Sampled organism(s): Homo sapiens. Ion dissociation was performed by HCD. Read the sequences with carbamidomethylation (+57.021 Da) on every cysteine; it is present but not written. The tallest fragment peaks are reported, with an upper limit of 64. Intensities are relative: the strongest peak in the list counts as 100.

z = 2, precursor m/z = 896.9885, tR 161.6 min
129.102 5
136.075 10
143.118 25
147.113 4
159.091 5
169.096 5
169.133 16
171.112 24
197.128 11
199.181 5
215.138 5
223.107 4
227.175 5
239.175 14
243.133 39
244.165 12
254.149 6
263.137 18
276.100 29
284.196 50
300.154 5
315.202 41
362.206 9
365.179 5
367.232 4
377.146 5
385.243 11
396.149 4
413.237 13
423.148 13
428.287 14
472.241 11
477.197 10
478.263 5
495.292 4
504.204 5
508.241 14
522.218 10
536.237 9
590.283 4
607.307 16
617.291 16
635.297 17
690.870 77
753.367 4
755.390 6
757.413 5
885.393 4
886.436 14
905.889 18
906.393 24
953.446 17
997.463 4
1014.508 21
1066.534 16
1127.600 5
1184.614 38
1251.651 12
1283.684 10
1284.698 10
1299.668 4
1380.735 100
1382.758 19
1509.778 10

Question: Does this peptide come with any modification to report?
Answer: Nope.

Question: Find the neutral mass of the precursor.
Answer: By the relation M = (m/z − 1.00728) × 2, M is 1791.962 Da.

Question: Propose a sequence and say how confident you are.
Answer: GILEPVGLQEEAELPAK (confidence 99%)

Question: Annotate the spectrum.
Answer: {"y1": 147.113, "y3": 315.202, "y4": 428.287, "y7": 757.413, "y9": 1014.508, "y10": 1127.600, "y11": 1184.614, "y12": 1283.684, "y13": 1380.735, "y13^2+": 690.870, "y14": 1509.778, "y14^2+": 755.390, "b2": 171.112, "b3": 284.196, "b4": 413.237, "y1-H2O": 129.102, "a2": 143.118, "a4": 385.243, "int PA": 169.096, "int PV-CO": 169.133, "int PV": 197.128, "int IL-CO": 199.181, "int LE-CO": 215.138, "int IL": 227.175, "int LE": 243.133, "int PVG": 254.149, "int PVGL": 367.232, "int PVGLQ": 495.292, "y12 isotope": 1284.698}

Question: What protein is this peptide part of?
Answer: Outer kinetochore KNL1 complex subunit ZWINT (ZWINT, O95229), residues 21 to 37.

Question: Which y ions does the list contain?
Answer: y1, y3, y4, y7, y9, y10, y11, y12, y13 and y14.